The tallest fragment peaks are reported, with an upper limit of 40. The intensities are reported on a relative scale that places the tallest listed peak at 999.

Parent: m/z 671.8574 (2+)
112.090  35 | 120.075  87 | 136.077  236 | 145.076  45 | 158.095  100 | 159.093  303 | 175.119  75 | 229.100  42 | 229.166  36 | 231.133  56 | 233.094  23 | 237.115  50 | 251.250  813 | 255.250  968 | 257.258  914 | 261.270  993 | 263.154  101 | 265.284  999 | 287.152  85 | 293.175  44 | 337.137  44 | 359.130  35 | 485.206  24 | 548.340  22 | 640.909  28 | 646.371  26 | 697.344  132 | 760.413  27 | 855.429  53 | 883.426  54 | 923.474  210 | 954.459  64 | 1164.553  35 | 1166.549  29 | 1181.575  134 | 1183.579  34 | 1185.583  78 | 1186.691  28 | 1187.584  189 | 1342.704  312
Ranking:
  (+304.21)-DYNWAITR, probability 0.99
Precursor mass error: +0.0 ppm; Explained intensity: 21%; Bond coverage: 6 of 7; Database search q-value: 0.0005; Measured neutral mass: 1341.700 Da; Order taken from the database: I6-T7
Annotated peaks: imm Y (136.077), y1-NH3 (158.095), imm W (159.093), y1 (175.119), y5 (646.371), b3 (697.344), y6 (760.413), a4 (855.429), b4 (883.426), y7 (923.474), b5 (954.459), precursor (1342.704)

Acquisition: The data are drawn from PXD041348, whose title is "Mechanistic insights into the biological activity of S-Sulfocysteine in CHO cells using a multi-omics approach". This sample is of Cricetulus griseus origin. Experimental condition: run type: fraction series; strain: CHO-K1 GS; material: cells; extract: tryptic peptides, high pH reversed-phase fraction; fraction: fraction 3. The enzyme used for digestion was trypsin. Measurements were performed with timsTOF Pro as the instrument.